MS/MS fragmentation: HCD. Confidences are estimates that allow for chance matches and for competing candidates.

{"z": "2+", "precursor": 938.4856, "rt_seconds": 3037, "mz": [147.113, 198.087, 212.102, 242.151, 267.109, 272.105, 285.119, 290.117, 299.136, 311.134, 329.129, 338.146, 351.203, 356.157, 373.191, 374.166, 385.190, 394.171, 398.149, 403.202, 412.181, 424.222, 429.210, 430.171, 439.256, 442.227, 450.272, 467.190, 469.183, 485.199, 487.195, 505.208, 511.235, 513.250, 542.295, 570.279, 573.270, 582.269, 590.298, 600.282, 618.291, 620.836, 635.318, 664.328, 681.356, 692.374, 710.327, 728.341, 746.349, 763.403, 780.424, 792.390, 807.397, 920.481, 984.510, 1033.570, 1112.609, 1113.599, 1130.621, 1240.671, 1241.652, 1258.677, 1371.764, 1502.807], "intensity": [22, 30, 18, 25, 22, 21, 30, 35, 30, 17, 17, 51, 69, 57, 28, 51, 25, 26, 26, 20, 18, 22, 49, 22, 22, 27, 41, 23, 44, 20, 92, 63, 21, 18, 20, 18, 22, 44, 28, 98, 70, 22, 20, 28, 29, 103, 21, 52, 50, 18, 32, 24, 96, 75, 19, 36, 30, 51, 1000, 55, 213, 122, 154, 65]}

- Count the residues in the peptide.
  Residues: 18.

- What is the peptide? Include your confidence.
  GSASAMLQPLLDNQVGFK
How sure: 0.99
Runners-up: n/a

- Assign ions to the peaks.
  m/z 147.11: y1
m/z 351.20: y3
m/z 450.27: y4
m/z 692.37: y6
m/z 807.40: y7
m/z 920.48: y8
m/z 1033.57: y9
m/z 1130.62: y10
m/z 1258.68: y11
m/z 1371.76: y12
m/z 1502.81: y13
m/z 374.17: b5
m/z 505.21: b6
m/z 618.29: b7
m/z 746.35: b8
m/z 1112.61: y10-H2O
m/z 1113.60: y10-NH3
m/z 1240.67: y11-H2O
m/z 1241.65: y11-NH3
m/z 620.84: y11-H2O++
m/z 198.09: b3-H2O
m/z 285.12: b4-H2O
m/z 356.16: b5-H2O
m/z 487.20: b6-H2O
m/z 600.28: b7-H2O
m/z 728.34: b8-H2O
m/z 590.30: a7
m/z 242.15: int LQ
m/z 272.11: int SAM-H2O
m/z 290.12: int SAM
m/z 373.19: int MLQ
m/z 403.20: int SAML
m/z 439.26: int PLLD
m/z 681.36: int PLLDNQ

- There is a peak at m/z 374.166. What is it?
  Identity of m/z 374.166: b5 - the first 5 residues (GSASA), charge 1+.